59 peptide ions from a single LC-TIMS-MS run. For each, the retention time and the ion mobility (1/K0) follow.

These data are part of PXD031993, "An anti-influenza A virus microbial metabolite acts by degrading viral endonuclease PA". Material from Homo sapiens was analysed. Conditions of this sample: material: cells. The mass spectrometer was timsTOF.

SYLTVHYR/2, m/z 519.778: 23.9 min, 1/K0 0.878
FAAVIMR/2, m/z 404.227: 37.6 min, 1/K0 0.760
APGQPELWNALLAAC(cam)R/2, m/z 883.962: 78.6 min, 1/K0 1.116
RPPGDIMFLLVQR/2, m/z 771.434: 72.4 min, 1/K0 1.040
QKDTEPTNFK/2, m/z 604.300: 8.6 min, 1/K0 0.923
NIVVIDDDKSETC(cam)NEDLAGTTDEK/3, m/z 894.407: 37.5 min, 1/K0 1.003
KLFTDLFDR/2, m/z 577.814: 57.2 min, 1/K0 0.920
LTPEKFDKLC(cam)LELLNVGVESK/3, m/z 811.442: 70.2 min, 1/K0 0.977
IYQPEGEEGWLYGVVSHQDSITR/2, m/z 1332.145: 69.0 min, 1/K0 1.339
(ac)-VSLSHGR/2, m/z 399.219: 11.0 min, 1/K0 0.782
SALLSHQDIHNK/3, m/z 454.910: 9.9 min, 1/K0 0.773
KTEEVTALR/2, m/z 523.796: 11.5 min, 1/K0 0.865
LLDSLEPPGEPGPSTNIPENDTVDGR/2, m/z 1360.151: 57.9 min, 1/K0 1.327
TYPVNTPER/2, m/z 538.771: 16.7 min, 1/K0 0.847
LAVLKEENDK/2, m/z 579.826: 14.9 min, 1/K0 0.937
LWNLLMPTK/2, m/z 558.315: 72.0 min, 1/K0 0.885
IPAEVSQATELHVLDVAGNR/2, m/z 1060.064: 57.2 min, 1/K0 1.276
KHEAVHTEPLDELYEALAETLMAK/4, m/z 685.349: 87.0 min, 1/K0 0.830
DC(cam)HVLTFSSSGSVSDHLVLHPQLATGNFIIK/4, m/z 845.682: 71.2 min, 1/K0 1.077
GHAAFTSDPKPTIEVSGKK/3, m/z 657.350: 18.2 min, 1/K0 0.929
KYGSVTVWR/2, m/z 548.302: 25.6 min, 1/K0 0.890
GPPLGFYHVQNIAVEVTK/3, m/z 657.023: 61.5 min, 1/K0 0.858
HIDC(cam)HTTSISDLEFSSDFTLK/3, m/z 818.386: 61.7 min, 1/K0 0.973
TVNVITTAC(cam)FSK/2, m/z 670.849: 42.8 min, 1/K0 0.959
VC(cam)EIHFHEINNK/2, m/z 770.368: 23.8 min, 1/K0 1.047
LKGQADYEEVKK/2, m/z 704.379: 8.1 min, 1/K0 1.012
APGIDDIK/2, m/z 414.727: 23.1 min, 1/K0 0.775
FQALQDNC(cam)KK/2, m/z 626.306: 11.0 min, 1/K0 0.945
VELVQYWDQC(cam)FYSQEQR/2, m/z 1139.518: 74.9 min, 1/K0 1.243
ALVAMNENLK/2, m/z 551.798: 34.6 min, 1/K0 0.886
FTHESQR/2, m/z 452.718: 6.3 min, 1/K0 0.815
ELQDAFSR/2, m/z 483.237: 25.7 min, 1/K0 0.835
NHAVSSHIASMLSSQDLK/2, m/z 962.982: 36.0 min, 1/K0 1.197
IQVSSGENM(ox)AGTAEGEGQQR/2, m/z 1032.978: 30.7 min, 1/K0 1.191
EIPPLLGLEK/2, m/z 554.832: 64.5 min, 1/K0 0.872
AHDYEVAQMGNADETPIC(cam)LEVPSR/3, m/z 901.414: 56.6 min, 1/K0 0.988
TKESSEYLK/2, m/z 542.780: 8.5 min, 1/K0 0.889
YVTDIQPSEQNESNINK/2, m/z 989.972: 27.3 min, 1/K0 1.149
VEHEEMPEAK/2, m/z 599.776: 8.8 min, 1/K0 0.910
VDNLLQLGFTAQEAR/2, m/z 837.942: 69.3 min, 1/K0 1.087
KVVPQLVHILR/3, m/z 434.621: 39.0 min, 1/K0 0.787
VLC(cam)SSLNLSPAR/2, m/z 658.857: 40.9 min, 1/K0 0.960
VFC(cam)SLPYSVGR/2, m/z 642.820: 48.5 min, 1/K0 0.952
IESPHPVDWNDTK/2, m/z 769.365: 28.5 min, 1/K0 1.012
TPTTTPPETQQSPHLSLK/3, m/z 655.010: 30.0 min, 1/K0 0.931
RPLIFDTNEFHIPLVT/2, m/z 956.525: 81.9 min, 1/K0 1.178
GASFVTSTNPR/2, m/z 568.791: 19.8 min, 1/K0 0.906
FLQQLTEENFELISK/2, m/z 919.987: 73.8 min, 1/K0 1.147
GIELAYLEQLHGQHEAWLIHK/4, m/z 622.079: 62.6 min, 1/K0 0.859
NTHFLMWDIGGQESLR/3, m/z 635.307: 68.0 min, 1/K0 0.872
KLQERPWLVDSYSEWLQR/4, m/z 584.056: 65.8 min, 1/K0 0.874
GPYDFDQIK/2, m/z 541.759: 39.9 min, 1/K0 0.890
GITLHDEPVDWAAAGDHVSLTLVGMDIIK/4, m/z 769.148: 82.4 min, 1/K0 0.920
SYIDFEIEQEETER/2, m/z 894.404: 55.4 min, 1/K0 1.096
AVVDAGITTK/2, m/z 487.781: 21.1 min, 1/K0 0.835
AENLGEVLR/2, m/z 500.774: 35.3 min, 1/K0 0.844
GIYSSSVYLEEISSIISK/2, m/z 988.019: 86.9 min, 1/K0 1.202
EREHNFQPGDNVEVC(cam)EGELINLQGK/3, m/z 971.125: 49.9 min, 1/K0 1.049
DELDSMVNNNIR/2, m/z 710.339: 43.4 min, 1/K0 0.985